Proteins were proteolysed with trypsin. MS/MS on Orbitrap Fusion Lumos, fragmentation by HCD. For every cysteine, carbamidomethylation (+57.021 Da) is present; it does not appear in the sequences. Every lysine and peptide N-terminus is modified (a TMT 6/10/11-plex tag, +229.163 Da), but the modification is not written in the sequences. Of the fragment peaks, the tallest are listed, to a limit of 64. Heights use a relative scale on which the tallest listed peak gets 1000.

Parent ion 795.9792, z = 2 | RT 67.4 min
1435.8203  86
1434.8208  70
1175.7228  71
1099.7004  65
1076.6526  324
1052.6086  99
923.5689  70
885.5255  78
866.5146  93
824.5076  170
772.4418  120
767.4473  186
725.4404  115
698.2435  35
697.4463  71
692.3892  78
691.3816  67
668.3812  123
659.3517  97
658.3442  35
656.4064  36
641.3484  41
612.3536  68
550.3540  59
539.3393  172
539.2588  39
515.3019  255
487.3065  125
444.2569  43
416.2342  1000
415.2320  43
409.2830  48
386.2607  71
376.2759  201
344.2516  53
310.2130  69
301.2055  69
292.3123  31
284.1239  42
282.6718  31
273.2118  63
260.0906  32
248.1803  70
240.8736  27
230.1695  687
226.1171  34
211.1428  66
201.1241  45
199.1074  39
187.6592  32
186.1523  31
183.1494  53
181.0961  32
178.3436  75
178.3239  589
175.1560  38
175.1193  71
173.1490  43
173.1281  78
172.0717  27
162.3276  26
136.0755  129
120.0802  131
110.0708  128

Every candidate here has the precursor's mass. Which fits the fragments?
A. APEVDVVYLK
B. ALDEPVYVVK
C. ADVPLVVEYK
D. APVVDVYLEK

ADVPLVVEYK, labeled C.

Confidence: confident
Matched peaks:
136.08: imm Y
183.15: internal PL-CO
211.14: internal PL
230.17: whole tag
273.21: a1
301.21: b1
310.21: internal VPL
376.28: y1
409.28: internal VPLV
416.23: b2
487.31: a3
515.30: b3
539.34: y2
612.35: b4
668.38: y3
697.45: a5
725.44: b5
767.45: y4
824.51: b6
866.51: y5
923.57: b7
1052.61: b8
1076.65: y7
1175.72: y8